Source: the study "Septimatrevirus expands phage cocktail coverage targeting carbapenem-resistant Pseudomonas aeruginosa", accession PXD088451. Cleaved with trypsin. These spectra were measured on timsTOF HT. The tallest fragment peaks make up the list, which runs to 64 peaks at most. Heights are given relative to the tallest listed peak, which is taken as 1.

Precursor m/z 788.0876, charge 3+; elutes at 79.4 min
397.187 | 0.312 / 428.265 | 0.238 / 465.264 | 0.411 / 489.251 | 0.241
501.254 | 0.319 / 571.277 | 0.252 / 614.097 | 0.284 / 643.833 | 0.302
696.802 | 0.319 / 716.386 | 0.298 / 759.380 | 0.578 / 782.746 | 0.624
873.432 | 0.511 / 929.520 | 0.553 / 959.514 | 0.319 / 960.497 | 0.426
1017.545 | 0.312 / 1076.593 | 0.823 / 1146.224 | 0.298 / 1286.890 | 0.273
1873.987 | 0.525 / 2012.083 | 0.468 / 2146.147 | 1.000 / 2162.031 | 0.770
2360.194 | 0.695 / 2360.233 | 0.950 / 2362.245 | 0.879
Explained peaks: y3 +WQR at 489.251, y6 +AQA at 759.380, y7 +N at 873.432, y8^2 +Q at 501.254, y11^2 +IAT at 643.833, b7 at 929.520, b7^2 at 465.264, b8 +F at 1076.593, b16 at 1873.987, precursor at 2362.245
Candidates:
1. K[Carbamidomethyl]IQNQLFFIATQNAQAWQR	very low
2. [Carbamidomethyl]-KIQNQLFFIATQNAQAWQR	very low
Measured neutral mass: 2361.241 Da